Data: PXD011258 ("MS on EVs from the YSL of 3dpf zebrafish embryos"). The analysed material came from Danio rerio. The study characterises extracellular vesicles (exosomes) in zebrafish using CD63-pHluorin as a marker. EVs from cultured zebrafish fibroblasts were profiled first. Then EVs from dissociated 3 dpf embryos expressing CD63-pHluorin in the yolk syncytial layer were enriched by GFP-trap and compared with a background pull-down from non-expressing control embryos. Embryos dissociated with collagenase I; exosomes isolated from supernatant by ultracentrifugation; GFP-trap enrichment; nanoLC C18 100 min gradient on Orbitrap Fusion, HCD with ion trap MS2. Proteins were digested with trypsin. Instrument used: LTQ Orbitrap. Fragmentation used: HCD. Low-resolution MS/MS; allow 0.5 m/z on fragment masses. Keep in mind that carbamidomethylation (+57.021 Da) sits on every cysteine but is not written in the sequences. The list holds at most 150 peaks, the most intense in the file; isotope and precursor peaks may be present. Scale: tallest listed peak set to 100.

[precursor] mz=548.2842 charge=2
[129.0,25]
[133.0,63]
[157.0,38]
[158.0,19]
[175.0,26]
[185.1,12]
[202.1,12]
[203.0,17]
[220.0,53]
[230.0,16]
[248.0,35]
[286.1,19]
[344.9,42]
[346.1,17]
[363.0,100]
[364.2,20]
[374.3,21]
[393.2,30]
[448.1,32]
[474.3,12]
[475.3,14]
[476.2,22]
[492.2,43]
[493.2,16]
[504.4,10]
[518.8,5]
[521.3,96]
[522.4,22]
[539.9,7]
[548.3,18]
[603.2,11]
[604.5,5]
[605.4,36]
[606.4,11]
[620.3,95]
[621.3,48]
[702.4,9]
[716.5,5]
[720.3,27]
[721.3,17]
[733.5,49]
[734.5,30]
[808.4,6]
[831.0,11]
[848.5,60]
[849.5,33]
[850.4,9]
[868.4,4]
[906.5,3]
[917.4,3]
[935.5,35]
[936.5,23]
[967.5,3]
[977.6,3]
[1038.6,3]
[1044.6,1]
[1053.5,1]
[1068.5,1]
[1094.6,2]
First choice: CSDIVFARK
Confidence in the match: almost certain, 99%
Modifications: only the fixed ones
Molecular formula: C47H78N14O14S
Monoisotopic mass: 1094.5543 Da
Intensity explained: 60%
Backbone bonds with an ion: 7 of 8
Protein match: Programmed cell death 6-interacting protein (pdcd6ip, A0A8M2B6D5)
Species: Danio rerio
Precursor neutral mass: 1094.554 Da
Residues the ladder does not order: A7-R8
Explained peaks: 363.0 b3, 521.3 y4, 620.3 y5, 133.0 a1, 848.5 y7, 220.0 a2, 733.5 y6, 621.3 y5 iso1, 248.0 b2, 935.5 y8, 849.5 y7 iso1, 734.5 y6 iso1, 936.5 y8 iso1, 476.2 b4, 522.4 y4 iso1, 374.3 y3, 286.1 y2-NH3, 230.0 b2-H2O, 475.3 b8^2, 716.5 y6-NH3, 917.4 y8-H2O